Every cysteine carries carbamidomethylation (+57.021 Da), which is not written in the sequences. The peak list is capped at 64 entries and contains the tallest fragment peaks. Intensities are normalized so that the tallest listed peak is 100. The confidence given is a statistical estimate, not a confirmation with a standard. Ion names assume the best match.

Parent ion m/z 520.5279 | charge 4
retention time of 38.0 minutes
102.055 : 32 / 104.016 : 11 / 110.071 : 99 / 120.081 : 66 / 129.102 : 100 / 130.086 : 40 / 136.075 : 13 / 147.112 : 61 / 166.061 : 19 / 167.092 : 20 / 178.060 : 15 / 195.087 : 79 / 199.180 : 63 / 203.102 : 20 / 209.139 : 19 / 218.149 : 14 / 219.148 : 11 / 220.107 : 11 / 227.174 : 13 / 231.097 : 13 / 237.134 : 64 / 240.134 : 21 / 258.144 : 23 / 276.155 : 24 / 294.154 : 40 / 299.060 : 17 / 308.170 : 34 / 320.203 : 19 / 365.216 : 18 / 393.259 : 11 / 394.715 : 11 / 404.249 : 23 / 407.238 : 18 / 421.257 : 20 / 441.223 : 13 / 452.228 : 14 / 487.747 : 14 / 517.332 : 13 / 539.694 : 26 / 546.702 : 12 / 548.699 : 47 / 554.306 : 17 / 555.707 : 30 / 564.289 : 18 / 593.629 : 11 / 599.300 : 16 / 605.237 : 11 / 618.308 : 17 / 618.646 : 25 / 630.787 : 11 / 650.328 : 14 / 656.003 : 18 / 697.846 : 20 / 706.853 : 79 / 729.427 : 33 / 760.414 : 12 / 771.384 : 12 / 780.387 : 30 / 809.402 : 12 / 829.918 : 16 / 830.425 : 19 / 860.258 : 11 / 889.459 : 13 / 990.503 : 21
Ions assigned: 147.112 = y1, 276.155 = y2, 404.249 = y3, 517.332 = y4, 760.414 = y6, 889.459 = y7, 990.503 = y8, 564.289 = y9 2+, 706.853 = y12 2+, 780.387 = y13 2+, 829.918 = y14 2+, 599.300 = y15 3+, 618.308 = y16 3+, 656.003 = y17 3+, 227.174 = b2, 421.257 = b4, 129.102 = y1-H2O, 130.086 = y1-NH3, 258.144 = y2-H2O, 697.846 = y12-H2O 2+, 771.384 = y13-H2O 2+, 199.180 = a2, 393.259 = a4, 167.092 = int GH-CO, 195.087 = int GH, 203.102 = int TE-CO, 209.139 = int HV-CO, 231.097 = int TE, 237.134 = int HV, 294.154 = int GHV, 308.170 = int LGH, 407.238 = int LGHV, 441.223 = int GHVF, 102.055 = imm(E), 110.071 = imm(H), 120.081 = imm(F), 618.646 = y16 3+ 13C, 830.425 = y14 2+ 13C
Likeliest peptide: LLGHVFPSTHTENELKEK
Estimated confidence: firm
Mods: none | From protein: Fibrous sheath-interacting protein 2 (FSIP2, Q5CZC0) | Organism: Homo sapiens

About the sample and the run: This sample is of Homo sapiens origin. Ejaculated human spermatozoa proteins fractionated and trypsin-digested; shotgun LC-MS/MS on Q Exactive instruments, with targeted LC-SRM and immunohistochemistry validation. Sample details: material: ejaculated spermatozoa. Protein digestion was performed with trypsin. Fragmentation | HCD.